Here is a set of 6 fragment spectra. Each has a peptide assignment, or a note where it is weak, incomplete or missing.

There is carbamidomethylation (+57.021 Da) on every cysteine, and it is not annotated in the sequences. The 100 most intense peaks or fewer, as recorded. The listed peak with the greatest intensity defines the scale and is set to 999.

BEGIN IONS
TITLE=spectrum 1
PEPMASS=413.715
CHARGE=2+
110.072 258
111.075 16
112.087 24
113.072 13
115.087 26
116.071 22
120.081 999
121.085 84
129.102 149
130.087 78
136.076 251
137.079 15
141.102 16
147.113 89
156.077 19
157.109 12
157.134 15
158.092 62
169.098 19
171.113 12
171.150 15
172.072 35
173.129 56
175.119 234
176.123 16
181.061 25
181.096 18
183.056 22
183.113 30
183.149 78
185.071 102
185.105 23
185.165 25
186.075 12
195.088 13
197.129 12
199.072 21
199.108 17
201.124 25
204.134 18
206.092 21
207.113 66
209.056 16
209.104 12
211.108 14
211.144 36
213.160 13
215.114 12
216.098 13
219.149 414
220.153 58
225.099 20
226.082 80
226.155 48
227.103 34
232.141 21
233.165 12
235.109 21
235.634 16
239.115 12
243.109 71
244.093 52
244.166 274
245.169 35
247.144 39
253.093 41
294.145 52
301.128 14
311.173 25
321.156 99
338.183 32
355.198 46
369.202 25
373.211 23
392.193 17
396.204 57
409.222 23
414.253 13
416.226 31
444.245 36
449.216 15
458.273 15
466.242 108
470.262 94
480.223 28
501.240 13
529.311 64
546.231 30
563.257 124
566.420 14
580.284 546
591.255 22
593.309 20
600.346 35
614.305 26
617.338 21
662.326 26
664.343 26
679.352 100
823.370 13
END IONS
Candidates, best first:
- FVNGAYR (0.98)
Formula: C38H55N11O10
Fragment matches: 112.087 (Imm-R-NH3) | 120.081 (Imm-F) | 121.085 (Imm-F M+1) | 136.076 (Imm-Y) | 137.079 (Imm-Y M+1) | 157.109 (y1-H2O) | 158.092 (y1-NH3) | 172.072 (int NG) | 175.119 (y1) | 176.123 (y1 M+1) | 207.113 (int AY-CO) | 219.149 (a2) | 220.153 (a2 M+1) | 235.109 (int AY) | 243.109 (int NGA) | 247.144 (b2) | 321.156 (y2-NH3) | 338.183 (y2) | 392.193 (y3-NH3) | 409.222 (y3) | 449.216 (y4-NH3) | 466.242 (y4) | 563.257 (y5-NH3) | 580.284 (y5) | 662.326 (y6-NH3) | 679.352 (y6)

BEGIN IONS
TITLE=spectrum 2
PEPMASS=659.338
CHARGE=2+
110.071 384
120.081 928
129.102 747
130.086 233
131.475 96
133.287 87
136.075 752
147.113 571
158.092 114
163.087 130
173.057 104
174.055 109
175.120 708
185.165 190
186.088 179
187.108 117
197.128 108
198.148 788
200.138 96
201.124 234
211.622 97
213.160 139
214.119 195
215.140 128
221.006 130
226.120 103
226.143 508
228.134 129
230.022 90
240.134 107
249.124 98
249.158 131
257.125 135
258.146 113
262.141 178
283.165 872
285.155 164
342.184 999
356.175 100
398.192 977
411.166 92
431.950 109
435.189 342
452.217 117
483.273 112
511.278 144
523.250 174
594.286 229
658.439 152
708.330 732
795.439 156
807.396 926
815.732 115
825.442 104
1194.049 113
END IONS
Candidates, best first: unknown

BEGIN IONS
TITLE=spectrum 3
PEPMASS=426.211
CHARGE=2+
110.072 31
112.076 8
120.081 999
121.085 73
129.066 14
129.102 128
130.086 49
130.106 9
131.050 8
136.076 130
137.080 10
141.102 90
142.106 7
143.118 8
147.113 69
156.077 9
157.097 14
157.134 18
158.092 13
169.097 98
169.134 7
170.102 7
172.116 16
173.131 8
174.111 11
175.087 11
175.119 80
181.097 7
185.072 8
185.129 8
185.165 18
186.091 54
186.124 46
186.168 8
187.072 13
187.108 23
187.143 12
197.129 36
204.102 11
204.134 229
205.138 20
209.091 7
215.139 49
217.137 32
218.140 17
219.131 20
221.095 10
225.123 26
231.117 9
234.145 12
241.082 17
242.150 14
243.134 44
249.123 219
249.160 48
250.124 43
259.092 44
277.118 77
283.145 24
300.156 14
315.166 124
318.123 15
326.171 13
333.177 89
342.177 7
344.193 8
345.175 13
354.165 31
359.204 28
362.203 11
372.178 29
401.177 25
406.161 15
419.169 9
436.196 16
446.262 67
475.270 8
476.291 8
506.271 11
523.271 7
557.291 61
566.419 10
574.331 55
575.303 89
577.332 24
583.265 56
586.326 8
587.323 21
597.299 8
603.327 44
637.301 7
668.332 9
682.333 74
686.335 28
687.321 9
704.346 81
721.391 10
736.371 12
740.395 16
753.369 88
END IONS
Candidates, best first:
- FEELEGK (0.95)
Formula: C38H58N8O14
Fragment matches: 120.081 (Imm-F) | 121.085 (Imm-F M+1) | 129.102 (y1-H2O) | 130.086 (y1-NH3) | 130.106 (y1-H2O M+1) | 147.113 (y1) | 186.124 (y2-H2O) | 187.072 (int EG) | 187.108 (y2-NH3) | 204.134 (y2) | 205.138 (y2 M+1) | 215.139 (int EL-CO) | 225.123 (int EL-H2O) | 241.082 (int EE-H2O) | 243.134 (int EL) | 249.123 (a2) | 250.124 (a2 M+1) | 259.092 (int EE) | 277.118 (b2) | 300.156 (int LEG) | 315.166 (y3-H2O) | 333.177 (y3) | 354.165 (int EEL-H2O) | 372.178 (int EEL) | 406.161 (b3) | 446.262 (y4) | 557.291 (y5-H2O) | 575.303 (y5) | 686.335 (y6-H2O) | 687.321 (y6-NH3) | 704.346 (y6)

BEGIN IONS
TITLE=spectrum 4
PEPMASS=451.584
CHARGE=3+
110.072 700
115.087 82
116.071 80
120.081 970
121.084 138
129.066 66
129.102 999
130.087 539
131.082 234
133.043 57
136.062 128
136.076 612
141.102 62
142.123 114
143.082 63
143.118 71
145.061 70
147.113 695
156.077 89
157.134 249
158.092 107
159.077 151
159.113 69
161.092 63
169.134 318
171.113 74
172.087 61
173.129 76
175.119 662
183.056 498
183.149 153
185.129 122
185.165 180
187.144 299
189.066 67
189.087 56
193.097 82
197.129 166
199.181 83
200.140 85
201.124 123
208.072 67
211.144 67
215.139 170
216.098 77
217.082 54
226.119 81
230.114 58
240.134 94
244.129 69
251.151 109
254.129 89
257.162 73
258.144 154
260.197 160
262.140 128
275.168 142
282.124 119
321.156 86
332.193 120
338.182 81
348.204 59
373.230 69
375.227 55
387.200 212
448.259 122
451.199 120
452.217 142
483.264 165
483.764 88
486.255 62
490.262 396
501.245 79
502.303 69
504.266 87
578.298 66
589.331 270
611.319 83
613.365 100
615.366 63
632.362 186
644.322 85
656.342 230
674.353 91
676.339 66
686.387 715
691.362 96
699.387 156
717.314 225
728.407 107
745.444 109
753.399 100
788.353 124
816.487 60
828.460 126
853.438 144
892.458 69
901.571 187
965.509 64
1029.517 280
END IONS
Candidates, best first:
- IPIHGM[+15.9949]VSGLGQK (0.95)
Formula: C59H101N17O17S
Fragment matches: 110.072 (Imm-H) | 129.102 (y1-H2O) | 130.087 (y1-NH3) | 147.113 (y1) | 183.149 (a2) | 211.144 (b2) | 257.162 (y2-H2O) | 258.144 (y2-NH3) | 332.193 (y3) | 502.303 (y5) | 589.331 (y6) | 611.319 (y12-H2O++) | 828.460 (y9-CH4SO) | 892.458 (y9) | 1029.517 (y10)

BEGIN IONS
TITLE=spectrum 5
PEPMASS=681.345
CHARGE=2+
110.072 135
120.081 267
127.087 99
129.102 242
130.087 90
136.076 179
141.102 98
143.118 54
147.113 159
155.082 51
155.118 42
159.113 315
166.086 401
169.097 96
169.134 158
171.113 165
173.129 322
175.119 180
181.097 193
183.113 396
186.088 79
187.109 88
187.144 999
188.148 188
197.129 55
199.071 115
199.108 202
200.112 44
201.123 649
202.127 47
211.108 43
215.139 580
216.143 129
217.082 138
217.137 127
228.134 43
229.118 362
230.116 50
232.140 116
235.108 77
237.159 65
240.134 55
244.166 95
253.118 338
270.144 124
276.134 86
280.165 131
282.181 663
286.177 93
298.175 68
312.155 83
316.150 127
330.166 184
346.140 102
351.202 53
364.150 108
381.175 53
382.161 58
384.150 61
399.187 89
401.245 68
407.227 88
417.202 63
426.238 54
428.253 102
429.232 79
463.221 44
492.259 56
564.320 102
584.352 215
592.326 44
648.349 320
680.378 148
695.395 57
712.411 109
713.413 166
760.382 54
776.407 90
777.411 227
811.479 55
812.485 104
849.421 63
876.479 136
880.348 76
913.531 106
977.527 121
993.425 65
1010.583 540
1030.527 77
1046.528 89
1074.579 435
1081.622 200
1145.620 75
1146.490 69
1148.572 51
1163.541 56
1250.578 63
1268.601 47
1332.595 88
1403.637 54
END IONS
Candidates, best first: none found

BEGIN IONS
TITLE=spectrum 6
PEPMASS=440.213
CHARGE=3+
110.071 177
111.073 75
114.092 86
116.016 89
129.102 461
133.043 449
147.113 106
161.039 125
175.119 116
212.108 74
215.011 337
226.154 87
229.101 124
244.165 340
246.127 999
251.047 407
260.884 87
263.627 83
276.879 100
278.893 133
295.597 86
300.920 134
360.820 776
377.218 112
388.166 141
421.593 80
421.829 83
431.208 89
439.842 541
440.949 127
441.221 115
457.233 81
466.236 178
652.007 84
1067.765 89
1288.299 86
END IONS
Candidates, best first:
- CINPSCTNKPK (0.75)
Fragment matches: 129.102 (y1-H2O) | 133.043 (a1) | 147.113 (y1) | 226.154 (y2-H2O) | 244.165 (y2) | 246.127 (a2) | 388.166 (b3) | 457.233 (y8-H2O++) | 466.236 (y8++)

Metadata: Species listed for the study: Spodoptera frugiperda and Trichoplusia ni. The digesting enzyme was trypsin. The software merged each recognised isotope cluster into one peak at charge 1.